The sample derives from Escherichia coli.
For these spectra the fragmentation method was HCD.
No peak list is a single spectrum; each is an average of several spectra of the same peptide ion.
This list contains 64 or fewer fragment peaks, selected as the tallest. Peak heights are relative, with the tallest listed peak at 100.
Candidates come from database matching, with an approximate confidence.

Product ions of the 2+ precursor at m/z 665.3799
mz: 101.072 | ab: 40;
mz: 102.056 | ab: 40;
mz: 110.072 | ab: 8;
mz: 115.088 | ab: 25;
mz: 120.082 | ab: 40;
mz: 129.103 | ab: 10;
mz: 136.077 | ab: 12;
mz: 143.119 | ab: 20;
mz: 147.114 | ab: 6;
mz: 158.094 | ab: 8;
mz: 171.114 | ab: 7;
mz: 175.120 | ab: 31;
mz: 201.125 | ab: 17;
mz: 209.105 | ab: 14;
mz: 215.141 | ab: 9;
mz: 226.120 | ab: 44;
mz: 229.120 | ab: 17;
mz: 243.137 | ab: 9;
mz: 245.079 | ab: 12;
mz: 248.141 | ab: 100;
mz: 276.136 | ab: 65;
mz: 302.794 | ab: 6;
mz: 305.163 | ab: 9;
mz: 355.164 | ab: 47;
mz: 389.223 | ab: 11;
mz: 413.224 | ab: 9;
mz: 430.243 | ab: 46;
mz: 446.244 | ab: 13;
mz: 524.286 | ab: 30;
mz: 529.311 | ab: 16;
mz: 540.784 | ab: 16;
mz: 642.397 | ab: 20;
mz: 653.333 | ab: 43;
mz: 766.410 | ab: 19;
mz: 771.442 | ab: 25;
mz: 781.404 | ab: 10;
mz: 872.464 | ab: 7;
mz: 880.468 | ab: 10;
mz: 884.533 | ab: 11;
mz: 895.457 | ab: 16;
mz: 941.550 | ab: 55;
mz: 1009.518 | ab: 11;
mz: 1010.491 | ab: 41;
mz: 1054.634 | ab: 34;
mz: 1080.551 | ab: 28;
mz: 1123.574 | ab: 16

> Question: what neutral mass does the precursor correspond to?
It comes to 1328.745 Da, via (m/z − 1.00728) × 2.

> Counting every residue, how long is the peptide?
12 residues in total.

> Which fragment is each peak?
* 248.141 = a2
* 276.136 = b2
* 941.550 = y9
* 430.243 = y4
* 101.072 = a1
* 120.082 = F immonium
* 102.056 = E immonium
* 175.120 = y1
* 771.442 = y7
* 143.119 = internal IG-CO
* 642.397 = y6
* 529.311 = y5
* 446.244 = b4
* 389.223 = b3
* 884.533 = y8
* 243.137 = internal LE
* 215.141 = internal LE-CO
* 158.094 = y1-NH3
* 171.114 = internal IG

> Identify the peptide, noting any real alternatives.
(cam)-AFIGLELVPGTR - 99%

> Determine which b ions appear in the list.
b2, b3 and b4.

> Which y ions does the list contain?
y1, y4, y5, y6, y7, y8 and y9.

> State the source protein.
Type I restriction enzyme EcoKI methylase subunit (hsdM, P08957), residues 211 to 222.